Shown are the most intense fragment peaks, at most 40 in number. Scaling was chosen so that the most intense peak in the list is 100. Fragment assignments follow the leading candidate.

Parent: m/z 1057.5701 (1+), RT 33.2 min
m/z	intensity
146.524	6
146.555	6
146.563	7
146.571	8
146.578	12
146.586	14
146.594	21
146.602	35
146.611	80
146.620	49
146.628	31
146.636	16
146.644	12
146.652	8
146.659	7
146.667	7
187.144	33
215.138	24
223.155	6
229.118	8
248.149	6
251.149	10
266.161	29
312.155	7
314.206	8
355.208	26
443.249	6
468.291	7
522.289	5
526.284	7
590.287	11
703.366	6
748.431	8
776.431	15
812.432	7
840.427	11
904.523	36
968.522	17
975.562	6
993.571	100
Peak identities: 187.144 -> a2; 215.138 -> b2; 314.206 -> b3; 355.208 -> y3; 443.249 -> b4; 468.291 -> y4; 526.284 -> b5-CH4SO; 590.287 -> b5; 703.366 -> b6; 776.431 -> b7-CH4SO; 812.432 -> a7; 840.427 -> b7; 904.523 -> b8-CH4SO; 968.522 -> b8; 993.571 -> precursor-CH4SO
Call: TIVEM(+15.99)LHKA [almost certain, 99%]
Calculated monoisotopic mass: 1056.5638 Da
Mass error: -0.9 ppm
Explained intensity: 44%
Cleavages seen: 7 of 8
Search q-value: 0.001
Organism: Homo sapiens

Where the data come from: Biological source: Homo sapiens. The workflow contained no protease digestion step. The measurements used Orbitrap Fusion as the mass spectrometer and HCD for fragmentation.